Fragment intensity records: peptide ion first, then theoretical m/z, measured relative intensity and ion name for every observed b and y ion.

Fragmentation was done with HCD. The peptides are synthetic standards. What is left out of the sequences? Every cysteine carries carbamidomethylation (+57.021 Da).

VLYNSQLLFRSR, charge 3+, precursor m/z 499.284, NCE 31
(175.119 : 4) [y(1)]
(213.160 : 8) [b(2)]
(503.793 : 6) [y(8)(2+)]
(560.815 : 20) [y(9)(2+)]
(642.346 : 100) [y(10)(2+)]
(661.367 : 2) [b(11)(2+)]
(698.888 : 26) [y(11)(2+)]

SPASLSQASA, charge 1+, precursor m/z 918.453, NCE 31
(177.087 : 8) [y(2)]
(185.092 : 31) [b(2)]
(248.124 : 6) [y(3)]
(256.129 : 86) [b(3)]
(343.161 : 100) [b(4)]
(376.183 : 9) [y(4)]
(456.245 : 66) [b(5)]
(463.215 : 9) [y(5)]
(543.277 : 30) [b(6)]
(671.336 : 32) [b(7)]
(742.373 : 41) [b(8)]
(829.405 : 5) [b(9)]
(831.421 : 8) [y(9)]

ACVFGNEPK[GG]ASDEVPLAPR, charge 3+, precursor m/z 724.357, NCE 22
(232.075 : 38) [b(2)]
(272.172 : 7) [y(2)]
(277.176 : 24) [y(5)(2+)]
(326.711 : 3) [y(6)(2+)]
(331.143 : 29) [b(3)]
(343.209 : 5) [y(3)]
(456.293 : 2) [y(4)]
(478.212 : 8) [b(4)]
(535.233 : 2) [b(5)]
(553.346 : 100) [y(5)]
(559.258 : 2) [b(9)(2+)]
(594.777 : 1) [b(10)(2+)]
(648.849 : 1) [y(11)(2+)]
(649.276 : 3) [b(6)]
(652.414 : 9) [y(6)]
(695.806 : 3) [b(12)(2+)]
(697.375 : 42) [y(12)(2+)]
(760.328 : 13) [b(13)(2+)]
(761.897 : 3) [y(13)(2+)]
(778.319 : 13) [b(7)]
(781.457 : 6) [y(7)]
(809.862 : 10) [b(14)(2+)]
(818.918 : 7) [y(14)(2+)]
(847.429 : 31) [y(15)(2+)]
(858.388 : 2) [b(15)(2+)]
(875.372 : 1) [b(8)]
(896.484 : 8) [y(8)]
(920.963 : 71) [y(16)(2+)]
(950.449 : 1) [b(17)(2+)]
(970.497 : 51) [y(17)(2+)]
(983.516 : 15) [y(9)]
(1054.553 : 10) [y(10)]
(1117.510 : 2) [b(9)]
(1188.547 : 2) [b(10)]
(1393.743 : 4) [y(12)]
(1618.717 : 4) [b(14)]

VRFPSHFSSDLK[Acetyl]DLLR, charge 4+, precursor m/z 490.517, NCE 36
(175.119 : 27) [y(1)]
(256.177 : 4) [b(2)]
(288.203 : 18) [y(2)]
(343.713 : 5) [y(5)(2+)]
(362.698 : 28) [b(6)(2+)]
(401.287 : 37) [y(3)]
(403.245 : 5) [b(3)]
(436.232 : 25) [b(7)(2+)]
(479.748 : 19) [b(8)(2+)]
(516.314 : 100) [y(4)]
(523.264 : 9) [b(9)(2+)]
(580.778 : 96) [b(10)(2+)]
(587.330 : 18) [b(5)]
(637.320 : 13) [b(11)(2+)]
(686.420 : 21) [y(5)]
(724.389 : 34) [b(6)]
(779.886 : 2) [b(13)(2+)]
(871.457 : 5) [b(7)]
(1160.548 : 9) [b(10)]

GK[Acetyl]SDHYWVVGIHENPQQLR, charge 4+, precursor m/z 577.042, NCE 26
(175.119 : 3) [y(1)]
(228.134 : 22) [b(2)]
(288.203 : 2) [y(2)]
(315.166 : 6) [b(3)]
(321.190 : 8) [y(5)(2+)]
(416.262 : 8) [y(3)]
(430.193 : 3) [b(4)]
(430.902 : 3) [y(11)(3+)]
(458.701 : 12) [b(7)(2+)]
(508.235 : 8) [b(8)(2+)]
(511.262 : 22) [y(8)(2+)]
(544.320 : 2) [y(4)]
(567.252 : 7) [b(5)]
(567.804 : 3) [y(9)(2+)]
(596.315 : 38) [y(10)(2+)]
(625.992 : 9) [y(15)(3+)]
(641.373 : 17) [y(5)]
(645.849 : 77) [y(11)(2+)]
(664.334 : 9) [y(16)(3+)]
(693.345 : 100) [y(17)(3+)]
(695.383 : 36) [y(12)(2+)]
(730.315 : 8) [b(6)]
(755.416 : 12) [y(6)]
(788.423 : 28) [y(13)(2+)]
(832.894 : 4) [b(14)(2+)]
(869.955 : 15) [y(14)(2+)]
(884.458 : 13) [y(7)]
(916.395 : 14) [b(7)]
(1015.463 : 13) [b(8)]
(1021.517 : 7) [y(8)]

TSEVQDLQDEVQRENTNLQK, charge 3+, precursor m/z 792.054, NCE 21
(189.087 : 24) [b(2)]
(318.130 : 38) [b(3)]
(417.198 : 33) [b(4)]
(545.257 : 10) [b(5)]
(565.799 : 5) [y(9)(2+)]
(660.284 : 5) [b(6)]
(679.855 : 5) [y(11)(2+)]
(737.368 : 19) [y(12)(2+)]
(773.368 : 5) [b(7)]
(801.398 : 33) [y(13)(2+)]
(857.940 : 24) [y(14)(2+)]
(915.453 : 67) [y(15)(2+)]
(979.482 : 100) [y(16)(2+)]
(1029.016 : 48) [y(17)(2+)]
(1093.538 : 33) [y(18)(2+)]

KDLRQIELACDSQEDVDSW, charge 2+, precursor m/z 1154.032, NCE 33
(205.097 : 60) [y(1)]
(244.129 : 33) [b(2)]
(292.129 : 70) [y(2)]
(357.213 : 6) [b(3)]
(407.156 : 11) [y(3)]
(506.225 : 4) [y(4)]
(513.314 : 23) [b(4)]
(534.314 : 8) [b(9)(2+)]
(614.329 : 8) [b(10)(2+)]
(641.373 : 26) [b(5)]
(671.843 : 30) [b(11)(2+)]
(715.359 : 21) [b(12)(2+)]
(750.294 : 4) [y(6)]
(754.457 : 55) [b(6)]
(779.388 : 25) [b(13)(2+)]
(843.909 : 25) [b(14)(2+)]
(883.500 : 82) [b(7)]
(901.423 : 100) [b(15)(2+)]
(950.957 : 23) [b(16)(2+)]
(965.385 : 3) [y(8)]
(996.584 : 58) [b(8)]
(1008.471 : 38) [b(17)(2+)]
(1051.987 : 10) [b(18)(2+)]
(1067.621 : 61) [b(9)]
(1227.651 : 11) [b(10)]
(1342.678 : 31) [b(11)]
(1429.710 : 7) [b(12)]

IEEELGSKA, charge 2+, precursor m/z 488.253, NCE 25
(218.150 : 4) [y(2)]
(243.134 : 53) [b(2)]
(305.182 : 3) [y(3)]
(362.203 : 17) [y(4)]
(372.177 : 8) [b(3)]
(431.711 : 2) [y(8)(2+)]
(443.729 : 3) [b(8)(2+)]
(475.287 : 13) [y(5)]
(501.219 : 7) [b(4)]
(604.330 : 14) [y(6)]
(614.303 : 4) [b(5)]
(733.373 : 100) [y(7)]
(758.357 : 2) [b(7)]
(862.415 : 55) [y(8)]

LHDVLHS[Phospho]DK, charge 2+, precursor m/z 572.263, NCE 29
(147.113 : 11) [y(1)]
(251.150 : 100) [b(2)]
(366.177 : 26) [b(3)]
(429.138 : 9) [y(3)]
(465.246 : 12) [b(4)]
(515.721 : 20) [y(8)(2+)]
(578.330 : 11) [b(5)]
(893.376 : 18) [y(7)]